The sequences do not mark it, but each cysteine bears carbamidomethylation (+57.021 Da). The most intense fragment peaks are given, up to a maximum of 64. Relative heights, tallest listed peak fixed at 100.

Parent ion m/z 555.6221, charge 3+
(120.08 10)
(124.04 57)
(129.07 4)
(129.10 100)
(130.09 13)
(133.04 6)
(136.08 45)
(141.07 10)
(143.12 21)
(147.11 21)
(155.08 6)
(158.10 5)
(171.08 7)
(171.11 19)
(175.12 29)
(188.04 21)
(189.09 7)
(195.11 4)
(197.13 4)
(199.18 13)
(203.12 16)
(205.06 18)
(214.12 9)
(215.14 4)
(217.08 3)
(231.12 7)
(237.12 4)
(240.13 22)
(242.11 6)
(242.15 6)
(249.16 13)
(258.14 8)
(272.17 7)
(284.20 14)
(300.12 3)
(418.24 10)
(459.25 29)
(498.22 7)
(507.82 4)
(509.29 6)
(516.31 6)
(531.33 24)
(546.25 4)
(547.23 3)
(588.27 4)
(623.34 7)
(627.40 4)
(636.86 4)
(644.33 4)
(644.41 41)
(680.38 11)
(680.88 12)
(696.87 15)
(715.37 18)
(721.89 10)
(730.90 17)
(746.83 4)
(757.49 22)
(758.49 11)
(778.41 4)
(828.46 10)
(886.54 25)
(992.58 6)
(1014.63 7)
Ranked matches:
1. GM[Oxidation]TSEEKEILIRDK, 0.99
Backbone bonds with an ion: 10 of 13; Species: Homo sapiens; Precursor neutral mass: 1663.844 Da
Peak identities:
y1 147.11
y3 418.24
y4 531.33
y5 644.41
y6 757.49
y7 886.54
y8 1014.63
y8²⁺ 507.82
y10²⁺ 636.86
y11²⁺ 680.38
y12²⁺ 730.90
b2 205.06
y1-H2O 129.10
y1-NH3 130.09
y12-H2O²⁺ 721.89
b2-CH4SO 141.07
b3-CH4SO 242.11
y11²⁺ 13C 680.88

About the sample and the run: The specimen is from Homo sapiens. Recorded for this sample: material: lung tissue; clinical group: lung squamous cell carcinoma tumor; method: label-free LC-MS/MS, Q Exactive, basic reversed-phase fractionation; fraction: bRPLC fraction 02. Proteins were digested with trypsin. Fragmentation by HCD.